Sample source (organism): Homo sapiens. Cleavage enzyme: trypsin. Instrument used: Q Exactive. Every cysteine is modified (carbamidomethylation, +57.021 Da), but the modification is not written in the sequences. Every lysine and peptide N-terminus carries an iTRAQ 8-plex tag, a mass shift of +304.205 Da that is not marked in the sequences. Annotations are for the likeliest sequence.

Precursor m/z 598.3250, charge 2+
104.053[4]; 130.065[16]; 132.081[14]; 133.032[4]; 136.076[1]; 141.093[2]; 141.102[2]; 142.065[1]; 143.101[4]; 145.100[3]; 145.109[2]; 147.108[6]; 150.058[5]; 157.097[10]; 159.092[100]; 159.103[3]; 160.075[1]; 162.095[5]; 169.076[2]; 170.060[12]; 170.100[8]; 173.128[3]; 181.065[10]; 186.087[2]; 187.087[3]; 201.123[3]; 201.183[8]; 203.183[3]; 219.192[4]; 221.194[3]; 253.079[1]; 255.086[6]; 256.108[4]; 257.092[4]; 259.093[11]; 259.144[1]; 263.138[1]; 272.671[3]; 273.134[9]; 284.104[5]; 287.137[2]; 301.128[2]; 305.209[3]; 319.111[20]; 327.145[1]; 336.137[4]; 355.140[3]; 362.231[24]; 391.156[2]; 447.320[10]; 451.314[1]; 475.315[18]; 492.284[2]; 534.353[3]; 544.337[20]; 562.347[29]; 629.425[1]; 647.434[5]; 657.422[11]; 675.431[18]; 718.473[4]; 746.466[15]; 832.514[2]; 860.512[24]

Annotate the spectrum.
M immonium (104.053), y1 (150.058), W immonium (159.092), internal-IS-CO (173.128), internal-AN (186.087), internal-IS (201.123), internal-NW-CO (273.134), internal-NW (301.128), whole tag (305.209), y2 (336.137), b1 (362.231), a2 (447.320), b2 (475.315), a3 (534.353), b3-H2O (544.337), b3 (562.347), a4 (647.434), b4-H2O (657.422), b4 (675.431), a5 (718.473), b5 (746.466), a6 (832.514), b6 (860.512)

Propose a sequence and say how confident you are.
GISLANWM (secure)

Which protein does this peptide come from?
Lysozyme C (LYZ, P61626), residues 40 to 47.

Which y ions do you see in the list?
y1 and y2.